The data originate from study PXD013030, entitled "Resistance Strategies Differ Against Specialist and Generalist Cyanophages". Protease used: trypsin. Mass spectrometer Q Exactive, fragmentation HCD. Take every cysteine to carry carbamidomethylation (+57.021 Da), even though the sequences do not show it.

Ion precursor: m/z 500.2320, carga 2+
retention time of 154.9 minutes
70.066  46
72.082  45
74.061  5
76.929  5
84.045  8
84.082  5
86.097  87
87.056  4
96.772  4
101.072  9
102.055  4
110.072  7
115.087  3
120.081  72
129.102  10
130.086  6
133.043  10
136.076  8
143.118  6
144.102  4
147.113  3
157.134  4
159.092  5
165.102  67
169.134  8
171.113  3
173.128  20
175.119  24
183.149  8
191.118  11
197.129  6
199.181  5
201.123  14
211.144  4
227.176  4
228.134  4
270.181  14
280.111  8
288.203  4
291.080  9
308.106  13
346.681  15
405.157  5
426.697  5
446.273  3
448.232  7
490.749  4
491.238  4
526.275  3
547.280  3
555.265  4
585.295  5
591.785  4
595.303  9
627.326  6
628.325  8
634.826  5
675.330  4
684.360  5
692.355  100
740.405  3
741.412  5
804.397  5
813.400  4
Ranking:
1) FCPFCIR [0.99]
Modified residues: only the fixed ones
Elemental formula: C45H66N12O10S2
Monoisotopic mass: 998.4466 Da
Mass error: +2.8 ppm
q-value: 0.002
Precursor neutral mass: 998.449 Da
Residues the ladder does not order: none
Annotation:
70.066  46 "P immonium"
72.082  45 "?"
74.061  5 "?"
76.929  5 "?"
84.045  8 "?"
84.082  5 "?"
86.097  87 "L/I immonium"
87.056  4 "?"
96.772  4 "?"
101.072  9 "?"
102.055  4 "?"
110.072  7 "?"
115.087  3 "?"
120.081  72 "F immonium"
129.102  10 "?"
130.086  6 "?"
133.043  10 "C(cam) immonium"
136.076  8 "?"
143.118  6 "?"
144.102  4 "?"
147.113  3 "?"
157.134  4 "?"
159.092  5 "?"
165.102  67 "?"
169.134  8 "?"
171.113  3 "?"
173.128  20 "?"
175.119  24 "y1"
183.149  8 "?"
191.118  11 "?"
197.129  6 "?"
199.181  5 "?"
201.123  14 "?"
211.144  4 "?"
227.176  4 "?"
228.134  4 "?"
270.181  14 "?"
280.111  8 "a2"
288.203  4 "y2"
291.080  9 "?"
308.106  13 "b2"
346.681  15 "y5²⁺"
405.157  5 "b3"
426.697  5 "y6²⁺"
446.273  3 "?"
448.232  7 "y3"
490.749  4 "?"
491.238  4 "?"
526.275  3 "?"
547.280  3 "?"
555.265  4 "?"
585.295  5 "?"
591.785  4 "?"
595.303  9 "y4"
627.326  6 "?"
628.325  8 "?"
634.826  5 "?"
675.330  4 "y5-NH3"
684.360  5 "?"
692.355  100 "y5"
740.405  3 "?"
741.412  5 "?"
804.397  5 "?"
813.400  4 "?"